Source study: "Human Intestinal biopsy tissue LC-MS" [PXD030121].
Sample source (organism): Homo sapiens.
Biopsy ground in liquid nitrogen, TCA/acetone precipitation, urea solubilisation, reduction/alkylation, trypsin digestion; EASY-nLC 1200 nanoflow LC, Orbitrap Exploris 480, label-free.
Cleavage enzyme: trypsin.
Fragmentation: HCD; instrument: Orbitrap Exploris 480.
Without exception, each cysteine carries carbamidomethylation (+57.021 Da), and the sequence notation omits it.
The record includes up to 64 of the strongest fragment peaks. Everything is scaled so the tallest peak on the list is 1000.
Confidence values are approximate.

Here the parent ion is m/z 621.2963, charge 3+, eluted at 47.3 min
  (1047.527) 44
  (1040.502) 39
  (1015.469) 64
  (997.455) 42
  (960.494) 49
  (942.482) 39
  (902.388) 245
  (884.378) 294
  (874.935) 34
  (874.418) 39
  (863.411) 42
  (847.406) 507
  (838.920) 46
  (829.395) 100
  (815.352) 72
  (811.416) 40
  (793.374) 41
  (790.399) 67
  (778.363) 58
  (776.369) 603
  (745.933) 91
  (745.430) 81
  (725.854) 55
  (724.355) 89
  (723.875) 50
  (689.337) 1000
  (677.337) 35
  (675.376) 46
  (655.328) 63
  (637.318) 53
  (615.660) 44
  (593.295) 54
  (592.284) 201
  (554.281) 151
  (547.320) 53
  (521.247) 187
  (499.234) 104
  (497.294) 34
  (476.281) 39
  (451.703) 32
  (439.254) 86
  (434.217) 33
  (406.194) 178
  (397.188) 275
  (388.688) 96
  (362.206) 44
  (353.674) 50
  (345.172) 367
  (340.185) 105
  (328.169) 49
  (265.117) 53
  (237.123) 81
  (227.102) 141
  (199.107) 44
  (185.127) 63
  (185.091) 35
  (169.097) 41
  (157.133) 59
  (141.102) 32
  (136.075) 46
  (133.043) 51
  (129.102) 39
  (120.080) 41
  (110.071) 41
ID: PEIVDTCSLASPASVCR (99%)
PTMs: only the fixed ones; Formula: C76H128N22O28S2; Calculated monoisotopic mass: 1860.8710 Da; Mass error: -2.1 ppm; Matched intensity: 70%; Bond coverage: 13 of 16; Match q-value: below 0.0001; Protein match: Leukotriene A-4 hydrolase (LTA4H, P09960); Residues: 2-18; Organism: Homo sapiens; Measured neutral mass: 1860.867 Da; Residues whose order the peaks leave open: P1-E2, V15-R17
Assigned peaks: 133.04 immonium C(cam), 141.10 internal PA-CO, 157.13 internal LA-CO, 169.10 internal PA, 185.09 internal SP, 185.13 internal LA, 199.11 a2, 227.10 b2, 340.19 b3, 345.17 y6²⁺, 388.69 y7²⁺, 434.22 y3, 439.25 b4, 521.25 y4, 554.28 b5, 592.28 y5, 637.32 b6-H2O, 655.33 b6, 689.34 y6, 776.37 y7, 815.35 b7, 829.40 y8-H2O, 847.41 y8, 884.38 b8-H2O, 902.39 b8, 942.48 y9-H2O, 960.49 y9, 997.46 b9-H2O, 1015.47 b9, 1047.53 y10